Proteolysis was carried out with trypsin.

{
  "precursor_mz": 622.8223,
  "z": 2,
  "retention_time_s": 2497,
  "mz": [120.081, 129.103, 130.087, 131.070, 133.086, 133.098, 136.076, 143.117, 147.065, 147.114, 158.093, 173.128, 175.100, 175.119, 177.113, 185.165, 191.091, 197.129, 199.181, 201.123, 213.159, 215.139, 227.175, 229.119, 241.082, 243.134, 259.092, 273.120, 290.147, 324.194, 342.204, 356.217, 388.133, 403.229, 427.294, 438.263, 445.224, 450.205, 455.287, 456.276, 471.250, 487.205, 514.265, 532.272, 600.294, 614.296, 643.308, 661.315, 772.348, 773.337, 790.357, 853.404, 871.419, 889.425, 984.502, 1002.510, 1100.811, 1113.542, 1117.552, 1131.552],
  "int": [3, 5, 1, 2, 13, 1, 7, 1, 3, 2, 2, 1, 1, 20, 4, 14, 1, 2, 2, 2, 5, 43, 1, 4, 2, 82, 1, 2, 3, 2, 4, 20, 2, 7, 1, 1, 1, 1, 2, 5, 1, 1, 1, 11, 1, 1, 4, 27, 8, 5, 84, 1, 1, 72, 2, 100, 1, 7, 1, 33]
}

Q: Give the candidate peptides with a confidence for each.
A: IQ[+0.9840]LVEEELDR (prob. 0.99)

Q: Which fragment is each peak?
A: 158.093 y1-NH3, 175.119 y1, 185.165 int. LV-CO, 201.123 int. VE-CO, 213.159 int. LV, 215.139 a2, 229.119 int. VE, 241.082 int. EE-H2O, 243.134 b2, 259.092 int. EE, 273.120 y2-NH3, 290.147 y2, 342.204 int. Q[+0.9840]LV, 356.217 b3, 388.133 int. EEE, 403.229 y3, 427.294 a4, 438.263 b4-NH3, 455.287 b4, 487.205 int. VEEE, 514.265 y4-H2O, 532.272 y4, 643.308 y5-H2O, 661.315 y5, 772.348 y6-H2O, 773.337 y6-NH3, 790.357 y6, 871.419 y7-H2O, 889.425 y7, 984.502 y8-H2O, 1002.510 y8, 1113.542 y9-H2O, 1131.552 y9

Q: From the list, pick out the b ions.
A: b2, b3 and b4.